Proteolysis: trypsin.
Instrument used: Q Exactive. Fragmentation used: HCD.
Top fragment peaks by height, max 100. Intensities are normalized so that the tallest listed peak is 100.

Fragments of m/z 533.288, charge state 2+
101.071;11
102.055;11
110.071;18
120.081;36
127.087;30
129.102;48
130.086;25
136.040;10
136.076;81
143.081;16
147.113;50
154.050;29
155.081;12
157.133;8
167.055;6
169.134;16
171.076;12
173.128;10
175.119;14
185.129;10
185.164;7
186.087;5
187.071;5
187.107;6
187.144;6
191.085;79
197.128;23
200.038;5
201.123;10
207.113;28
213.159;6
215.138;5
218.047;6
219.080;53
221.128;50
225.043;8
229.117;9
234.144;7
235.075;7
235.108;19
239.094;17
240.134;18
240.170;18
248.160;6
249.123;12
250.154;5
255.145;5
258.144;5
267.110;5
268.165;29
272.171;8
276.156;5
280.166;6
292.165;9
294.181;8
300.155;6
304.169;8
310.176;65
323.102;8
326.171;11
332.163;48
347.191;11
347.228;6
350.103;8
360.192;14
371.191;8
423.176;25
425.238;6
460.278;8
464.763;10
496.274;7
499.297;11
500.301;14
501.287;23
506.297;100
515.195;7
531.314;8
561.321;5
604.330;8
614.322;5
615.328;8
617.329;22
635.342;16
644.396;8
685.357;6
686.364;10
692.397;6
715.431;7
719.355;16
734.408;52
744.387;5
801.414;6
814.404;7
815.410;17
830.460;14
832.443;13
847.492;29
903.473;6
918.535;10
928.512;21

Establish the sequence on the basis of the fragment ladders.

A neutral mass of 1064.561 Da follows from the precursor at m/z 533.288 with charge 2+.

Reading from the C-terminal end, the y series starts at water plus a proton (19.018):
y1 147.113: +128.095 = K
y2 310.176: +163.063 = Y
y4 506.297: +196.121 = maybe P + V; order not shown
y5 635.342: +129.045 = E
y6 734.408: +99.066 = V
y7 847.492: +113.084 = L/I
y8 918.535: +71.043 = A
Delta mass, final y ion to intact peptide (MH+): 147.03 = M(+15.99)

b ladder, read from the N-terminal end, beginning with a proton (1.007):
b2 219.080: +218.073 = maybe A + M(+15.99), or M + S; order not shown
b3 332.163: +113.083 = L/I

Result: M[+15.9949]ALVE(196.121 Da)YK, incomplete where a mass is shown. Mass does not tell L from I, so L stands for either.

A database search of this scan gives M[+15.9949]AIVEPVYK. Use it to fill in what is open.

Gap 196.121 -> PV (196.121)
The whole peptide comes to 1064.558 Da, against 1064.561 measured.

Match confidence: 99%
Ion assignments: 102.06 (E immonium), 129.10 (y1-H2O), 130.09 (y1-NH3), 136.08 (Y immonium), 147.11 (y1), 155.08 (b2-CH4SO), 191.09 (a2), 219.08 (b2), 268.17 (b3-CH4SO), 292.17 (y2-H2O), 304.17 (a3), 310.18 (y2), 326.17 (int. VEP), 332.16 (b3), 360.19 (int. PVY), 425.24 (int. VEPV), 496.27 (b5-CH4SO), 501.29 (parent-CH4SO²⁺), 506.30 (y4), 617.33 (y5-H2O), 635.34 (y5), 692.40 (b7-CH4SO), 734.41 (y6), 830.46 (y7-NH3), 847.49 (y7), 918.54 (y8)